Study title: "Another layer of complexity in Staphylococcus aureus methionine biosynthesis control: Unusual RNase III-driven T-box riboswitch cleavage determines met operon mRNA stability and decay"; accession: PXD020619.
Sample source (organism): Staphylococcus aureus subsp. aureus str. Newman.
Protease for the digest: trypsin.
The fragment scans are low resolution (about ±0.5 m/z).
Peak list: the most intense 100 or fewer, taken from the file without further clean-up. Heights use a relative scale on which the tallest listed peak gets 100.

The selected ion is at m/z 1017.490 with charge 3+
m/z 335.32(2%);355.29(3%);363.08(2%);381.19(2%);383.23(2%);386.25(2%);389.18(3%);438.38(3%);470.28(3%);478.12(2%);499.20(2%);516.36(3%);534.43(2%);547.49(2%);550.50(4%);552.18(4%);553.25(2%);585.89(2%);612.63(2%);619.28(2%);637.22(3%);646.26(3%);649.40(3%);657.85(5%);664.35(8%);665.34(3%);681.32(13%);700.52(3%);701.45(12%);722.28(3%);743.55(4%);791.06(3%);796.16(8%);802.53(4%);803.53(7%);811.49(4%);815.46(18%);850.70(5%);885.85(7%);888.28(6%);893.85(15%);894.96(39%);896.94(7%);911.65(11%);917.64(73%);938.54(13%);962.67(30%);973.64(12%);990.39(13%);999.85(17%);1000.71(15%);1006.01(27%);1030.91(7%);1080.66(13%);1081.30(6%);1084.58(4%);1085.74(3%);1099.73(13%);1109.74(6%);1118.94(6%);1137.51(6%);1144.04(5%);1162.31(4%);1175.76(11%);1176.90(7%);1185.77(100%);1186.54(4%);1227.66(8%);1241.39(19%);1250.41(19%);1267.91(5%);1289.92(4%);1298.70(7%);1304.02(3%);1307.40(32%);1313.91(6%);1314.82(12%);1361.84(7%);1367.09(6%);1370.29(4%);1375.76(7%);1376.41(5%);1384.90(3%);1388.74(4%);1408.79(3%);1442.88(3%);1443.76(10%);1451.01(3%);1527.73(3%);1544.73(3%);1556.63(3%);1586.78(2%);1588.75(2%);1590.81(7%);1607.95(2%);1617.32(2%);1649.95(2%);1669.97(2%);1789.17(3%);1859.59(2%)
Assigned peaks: 389.18 (y3); 701.45 (y6); 815.46 (y7); 962.67 (y8); 1099.73 (y9); 1227.66 (y11); 1314.82 (y12); 1443.76 (y13); 1590.81 (y14); 938.54 (y17++); 1080.66 (y20++); 1185.77 (y22++); 1250.41 (y23++); 1307.40 (y24++); 1375.76 (y25++); 917.64 (y25+++); 438.38 (b3); 552.18 (b4); 681.32 (b5); 990.39 (b8); 1607.95 (b14); 1267.91 (b23++); 1241.39 (y23-H2O++); 911.65 (y25-H2O+++); 664.35 (b5-NH3); 973.64 (b8-NH3); 1175.76 (b21++ or b10); 665.34 (b5-NH3 isotope)
Plausible peptides:
#1 WNHNEPLVGQTALFESGAHFNPSQGFR[Label:13C(6)15N(4)] (very strong)
PTMs: a heavy SILAC label on R27 | Elemental formula: C131[13C]6H194N36[15N]4O40 | Calculated monoisotopic mass: 3049.4459 Da | Bond coverage: 17 of 26 | Protein match: Uncharacterized protein (NWMN_2045, A0A0H3K9S4) | Location: 17-43 | Neutral mass: 3049.448 Da